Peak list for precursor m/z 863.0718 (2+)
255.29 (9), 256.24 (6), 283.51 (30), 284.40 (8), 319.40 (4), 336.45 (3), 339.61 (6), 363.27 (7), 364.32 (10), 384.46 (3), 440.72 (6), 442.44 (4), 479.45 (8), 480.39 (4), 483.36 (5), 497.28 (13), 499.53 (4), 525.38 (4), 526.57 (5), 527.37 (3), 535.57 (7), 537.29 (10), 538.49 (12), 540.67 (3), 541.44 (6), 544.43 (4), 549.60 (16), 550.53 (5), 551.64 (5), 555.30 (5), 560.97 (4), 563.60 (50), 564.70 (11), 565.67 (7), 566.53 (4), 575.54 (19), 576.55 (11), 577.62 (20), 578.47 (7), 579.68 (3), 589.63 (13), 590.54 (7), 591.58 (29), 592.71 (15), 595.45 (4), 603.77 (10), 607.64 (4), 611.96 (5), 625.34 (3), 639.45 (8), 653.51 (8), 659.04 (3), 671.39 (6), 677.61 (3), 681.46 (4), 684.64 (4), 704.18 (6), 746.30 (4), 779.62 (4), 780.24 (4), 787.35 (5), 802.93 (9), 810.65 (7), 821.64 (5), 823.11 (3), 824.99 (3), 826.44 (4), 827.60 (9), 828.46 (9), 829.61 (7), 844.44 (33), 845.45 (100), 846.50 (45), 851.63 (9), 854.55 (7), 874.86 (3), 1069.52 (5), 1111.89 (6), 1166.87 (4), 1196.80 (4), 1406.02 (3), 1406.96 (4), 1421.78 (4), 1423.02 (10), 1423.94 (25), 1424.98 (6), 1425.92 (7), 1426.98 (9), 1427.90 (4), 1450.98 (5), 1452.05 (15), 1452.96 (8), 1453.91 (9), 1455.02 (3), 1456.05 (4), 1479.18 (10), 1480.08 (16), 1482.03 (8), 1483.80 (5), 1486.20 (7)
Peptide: unassigned
Neutral mass: 1724.129 Da

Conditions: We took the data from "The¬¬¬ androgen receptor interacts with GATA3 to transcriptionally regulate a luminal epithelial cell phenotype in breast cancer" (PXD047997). The biological material was derived from Homo sapiens. Recorded for this sample: material: breast cancer cell line chromatin; extract: chromatin immunoprecipitation (RIME). The digestion used trypsin. Data were collected with CID fragmentation on LTQ Orbitrap Velos. MS2 resolution: low (0.5 m/z tolerance).